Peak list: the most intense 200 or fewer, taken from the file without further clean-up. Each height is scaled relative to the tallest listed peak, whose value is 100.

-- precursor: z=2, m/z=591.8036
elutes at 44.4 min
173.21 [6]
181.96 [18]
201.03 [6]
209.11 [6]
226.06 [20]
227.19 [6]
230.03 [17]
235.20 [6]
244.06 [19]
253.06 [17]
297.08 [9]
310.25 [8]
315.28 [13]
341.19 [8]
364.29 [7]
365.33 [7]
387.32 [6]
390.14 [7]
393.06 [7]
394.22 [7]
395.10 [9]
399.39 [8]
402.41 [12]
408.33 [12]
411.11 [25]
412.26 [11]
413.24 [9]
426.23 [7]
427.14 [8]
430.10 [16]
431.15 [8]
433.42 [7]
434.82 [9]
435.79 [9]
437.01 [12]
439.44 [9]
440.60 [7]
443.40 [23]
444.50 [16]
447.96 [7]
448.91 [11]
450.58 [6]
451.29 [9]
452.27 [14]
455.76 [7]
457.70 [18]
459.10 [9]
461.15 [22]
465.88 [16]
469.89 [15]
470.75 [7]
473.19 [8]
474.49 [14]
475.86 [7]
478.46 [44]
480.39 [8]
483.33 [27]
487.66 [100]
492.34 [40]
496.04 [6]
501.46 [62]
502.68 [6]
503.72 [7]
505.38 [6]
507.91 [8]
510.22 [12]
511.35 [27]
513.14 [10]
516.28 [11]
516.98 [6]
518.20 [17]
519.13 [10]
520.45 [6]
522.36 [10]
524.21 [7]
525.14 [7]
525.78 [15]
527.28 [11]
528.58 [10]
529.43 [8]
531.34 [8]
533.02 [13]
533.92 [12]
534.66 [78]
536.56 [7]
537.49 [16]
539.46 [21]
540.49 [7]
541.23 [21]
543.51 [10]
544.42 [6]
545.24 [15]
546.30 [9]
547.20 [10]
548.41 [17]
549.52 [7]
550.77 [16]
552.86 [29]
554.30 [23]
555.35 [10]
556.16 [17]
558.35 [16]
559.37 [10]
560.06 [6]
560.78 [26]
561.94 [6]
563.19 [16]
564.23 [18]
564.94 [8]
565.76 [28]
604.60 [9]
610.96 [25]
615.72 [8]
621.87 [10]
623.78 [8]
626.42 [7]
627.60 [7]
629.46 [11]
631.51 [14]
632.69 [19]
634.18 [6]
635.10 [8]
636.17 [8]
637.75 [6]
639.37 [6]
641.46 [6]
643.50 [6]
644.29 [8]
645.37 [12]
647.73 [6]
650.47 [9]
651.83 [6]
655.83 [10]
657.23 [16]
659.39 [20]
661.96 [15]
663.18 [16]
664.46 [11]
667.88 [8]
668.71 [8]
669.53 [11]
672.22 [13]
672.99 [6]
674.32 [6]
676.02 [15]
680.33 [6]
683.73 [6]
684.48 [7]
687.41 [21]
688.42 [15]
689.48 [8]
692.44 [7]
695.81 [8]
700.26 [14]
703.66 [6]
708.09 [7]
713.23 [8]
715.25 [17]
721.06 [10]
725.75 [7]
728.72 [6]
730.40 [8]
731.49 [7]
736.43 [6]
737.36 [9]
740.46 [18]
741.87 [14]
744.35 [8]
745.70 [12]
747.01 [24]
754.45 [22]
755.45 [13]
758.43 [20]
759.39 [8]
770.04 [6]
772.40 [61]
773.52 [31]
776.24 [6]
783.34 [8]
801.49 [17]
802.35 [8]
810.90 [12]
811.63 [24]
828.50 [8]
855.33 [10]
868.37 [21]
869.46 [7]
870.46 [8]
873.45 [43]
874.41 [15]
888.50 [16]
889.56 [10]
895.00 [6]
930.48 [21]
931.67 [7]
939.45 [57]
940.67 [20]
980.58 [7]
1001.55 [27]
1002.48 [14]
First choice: DKAKESITGAY
Certainty: 99%
Molecular formula: C51H83N13O19
Monoisotopic mass: 1181.5928 Da
Precursor error: -0.1 ppm
Matched intensity: 22%
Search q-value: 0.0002
Protein: Heat shock protein hsp9 (hsp9, P50519)
Position in protein: 27-37
Neutral mass: 1181.593 Da
Marked peaks: 253.06 is y2 | 411.11 is y4 | 524.21 is y5 | 868.37 is y8 | 939.45 is y9 | 534.66 is y10^2 | 244.06 is b2 | 659.39 is b6 | 772.40 is b7 | 873.45 is b8 | 930.48 is b9 | 1001.55 is b10 | 501.46 is b10^2 | 226.06 is b2-H2O | 426.23 is b4-NH3 | 554.30 is b5-H2O | 555.35 is b5-H2O M+1 | 773.52 is b7 M+1 | 869.46 is y8 M+1 | 874.41 is b8 M+1 | 931.67 is b9 M+1 | 1002.48 is b10 M+1

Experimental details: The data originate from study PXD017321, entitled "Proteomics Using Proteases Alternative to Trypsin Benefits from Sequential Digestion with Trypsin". The sample was prepared from Schizosaccharomyces pombe OY26. Spectra were recorded on LTQ Orbitrap Elite using CID fragmentation. Low-resolution MS/MS; allow 0.5 m/z on fragment masses.